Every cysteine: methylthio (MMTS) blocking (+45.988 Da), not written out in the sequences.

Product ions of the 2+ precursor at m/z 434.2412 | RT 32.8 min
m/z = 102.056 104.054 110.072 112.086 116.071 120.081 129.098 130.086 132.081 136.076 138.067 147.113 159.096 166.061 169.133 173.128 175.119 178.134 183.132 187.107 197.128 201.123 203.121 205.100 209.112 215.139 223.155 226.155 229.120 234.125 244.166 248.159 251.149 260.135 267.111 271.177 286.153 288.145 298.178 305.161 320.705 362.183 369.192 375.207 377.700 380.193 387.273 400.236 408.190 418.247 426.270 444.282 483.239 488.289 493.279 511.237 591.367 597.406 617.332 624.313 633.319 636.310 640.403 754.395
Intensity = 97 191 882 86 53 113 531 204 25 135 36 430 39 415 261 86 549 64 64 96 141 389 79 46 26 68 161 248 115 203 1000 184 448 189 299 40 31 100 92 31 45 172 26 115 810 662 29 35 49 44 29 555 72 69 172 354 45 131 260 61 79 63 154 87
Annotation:
147.11	y1 +K
244.17	y2 +P
375.21	y3 +M
488.29	y4 +L
617.33	y5 +E
754.40	y6 +H
377.70	y6^2
251.15	b2 +IH
380.19	b3 +E
493.28	b4 +L
624.31	b5 +M
130.09	y1-NH3
226.16	y2-H2O
369.19	y6-NH3^2
362.18	b3-H2O
223.16	a2
267.11	internal HE
511.24	internal HELM
102.06	Imm-E
104.05	Imm-M
110.07	Imm-H
Interpretation: IHELMPK
Match confidence: 99%
Competing matches: -
Calculated mass: 866.4684 Da
Precursor error: -0.6 ppm
Backbone bonds with an ion: 6 of 6
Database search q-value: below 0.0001
Precursor neutral mass: 866.468 Da
Order taken from the database: none

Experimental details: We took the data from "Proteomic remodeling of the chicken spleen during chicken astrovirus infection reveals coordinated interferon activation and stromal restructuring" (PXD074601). The sample comes from Gallus gallus. Sample conditions: strain: specific-pathogen-free White Leghorn; material: spleen; time: 4 days post-infection. The digesting enzyme was trypsin. For these measurements the instrument was Q Exactive.